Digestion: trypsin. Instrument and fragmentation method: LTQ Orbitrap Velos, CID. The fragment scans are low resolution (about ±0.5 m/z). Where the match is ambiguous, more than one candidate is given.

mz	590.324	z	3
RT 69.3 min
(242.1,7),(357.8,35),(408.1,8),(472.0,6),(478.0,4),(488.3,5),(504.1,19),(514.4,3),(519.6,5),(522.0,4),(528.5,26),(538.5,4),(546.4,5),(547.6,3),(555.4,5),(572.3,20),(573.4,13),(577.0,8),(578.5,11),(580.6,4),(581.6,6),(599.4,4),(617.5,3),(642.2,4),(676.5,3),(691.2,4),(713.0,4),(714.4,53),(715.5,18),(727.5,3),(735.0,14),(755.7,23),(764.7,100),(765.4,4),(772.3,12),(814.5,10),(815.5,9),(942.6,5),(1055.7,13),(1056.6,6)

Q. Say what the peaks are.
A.
* 488.3 = y(4)+
* 617.5 = y(5)+ +E
* 714.4 = y(6)+ +P
* 357.8 = y(6)++
* 815.5 = y(7)+ +T
* 522.0 = y(9)++ +NL
* 764.7 = y(13)++
* 242.1 = b(3)+ +GAI
* 727.5 = b(7)+
* 478.0 = b(9)++ +NL
* 1055.7 = b(10)+ +T
* 528.5 = b(10)++
* 755.7 = y(13)-H2O++
* 715.5 = y(6)+ isotope
* 1056.6 = b(10)+ isotope

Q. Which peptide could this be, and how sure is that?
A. GAIPFIQNLTPEAIER
Estimated confidence: 99%

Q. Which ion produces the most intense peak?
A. Ion: y(13)++. m/z: 764.7. Corresponds to the last 13 residues (PFIQNLTPEAIER), charge 2+.

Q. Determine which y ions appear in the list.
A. y4, y5, y6, y7, y9 and y13.